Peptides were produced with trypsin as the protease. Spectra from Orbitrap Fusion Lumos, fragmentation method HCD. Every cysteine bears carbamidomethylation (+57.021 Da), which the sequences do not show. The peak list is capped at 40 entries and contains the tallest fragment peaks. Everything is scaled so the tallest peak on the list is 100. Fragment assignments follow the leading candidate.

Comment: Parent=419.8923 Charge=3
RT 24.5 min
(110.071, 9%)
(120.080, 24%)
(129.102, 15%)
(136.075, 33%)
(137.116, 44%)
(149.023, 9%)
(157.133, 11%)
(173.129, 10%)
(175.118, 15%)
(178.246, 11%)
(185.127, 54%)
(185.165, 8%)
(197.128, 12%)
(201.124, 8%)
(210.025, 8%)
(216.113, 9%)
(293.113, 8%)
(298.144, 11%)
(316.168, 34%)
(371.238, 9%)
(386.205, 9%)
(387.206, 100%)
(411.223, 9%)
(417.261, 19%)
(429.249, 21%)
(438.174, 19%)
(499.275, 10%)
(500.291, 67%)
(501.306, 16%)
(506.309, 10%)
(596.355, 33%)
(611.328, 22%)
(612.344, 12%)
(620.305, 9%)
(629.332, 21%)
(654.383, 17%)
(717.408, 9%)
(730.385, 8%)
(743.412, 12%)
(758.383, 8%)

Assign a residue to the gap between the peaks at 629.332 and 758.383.
Spacing 129.051 -> glutamate (E), residue mass 129.043.

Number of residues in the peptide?
10 amino acid residues.

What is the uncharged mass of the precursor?
The calculation (m/z − 1.00728) × 3 returns 1256.655 Da.

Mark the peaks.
{"185.127": "y1 +R[+10.0083]", "316.168": "y2 +M", "387.206": "y3 +A", "500.291": "y4 +L", "730.385": "y6 +TE", "629.332": "b5", "758.383": "b6 +E", "611.328": "b5-18", "293.113": "int(YE)", "136.075": "imm. Y"}

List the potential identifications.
{"VK[+8.0142]YETELAMR[+10.0083]": 0.98}

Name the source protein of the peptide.
Keratin, type I cytoskeletal 18 (KRT18, P05783), residues 166 to 175.